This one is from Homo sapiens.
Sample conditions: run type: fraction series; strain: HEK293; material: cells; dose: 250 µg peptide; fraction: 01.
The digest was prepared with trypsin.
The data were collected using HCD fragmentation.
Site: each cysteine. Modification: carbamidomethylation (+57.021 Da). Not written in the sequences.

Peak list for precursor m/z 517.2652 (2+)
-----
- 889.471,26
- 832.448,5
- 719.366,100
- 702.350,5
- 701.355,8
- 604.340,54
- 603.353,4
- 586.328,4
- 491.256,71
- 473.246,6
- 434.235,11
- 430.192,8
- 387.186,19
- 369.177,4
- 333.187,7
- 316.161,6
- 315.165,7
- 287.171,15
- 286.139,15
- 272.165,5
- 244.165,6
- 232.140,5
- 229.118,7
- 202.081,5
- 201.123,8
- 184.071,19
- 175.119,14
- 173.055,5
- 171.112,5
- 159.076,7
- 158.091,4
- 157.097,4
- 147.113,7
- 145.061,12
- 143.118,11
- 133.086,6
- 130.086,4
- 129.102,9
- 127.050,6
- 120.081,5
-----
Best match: (carb)-TGIDLGTTGR 0.99
Modified residues: carbamylation on the N-terminus; Formula: C41H72N14O17; Precursor mass error: -4.0 ppm; Matched intensity: 85%; Bond coverage: 9 of 9; Protein match: RNA-binding protein 39 (RBM39, Q14498); Species: Homo sapiens
Peak labels: 143.118 = internal GI-CO, 145.061 = b1+, 158.091 = y1-NH3+, 159.076 = internal GT, 171.112 = internal GI, 175.119 = y1+, 184.071 = b2-H2O+, 201.123 = internal ID-CO, 202.081 = b2+, 229.118 = internal ID, 232.140 = y2+, 286.139 = internal GID, 287.171 = a3+, 315.165 = b3+, 316.161 = y3-NH3+, 333.187 = y3+, 387.186 = internal DLGT, 430.192 = b4+, 434.235 = y4+, 473.246 = y5-H2O+, 491.256 = y5+, 586.328 = y6-H2O+, 604.340 = y6+, 719.366 = y7+, 832.448 = y8+, 889.471 = y9+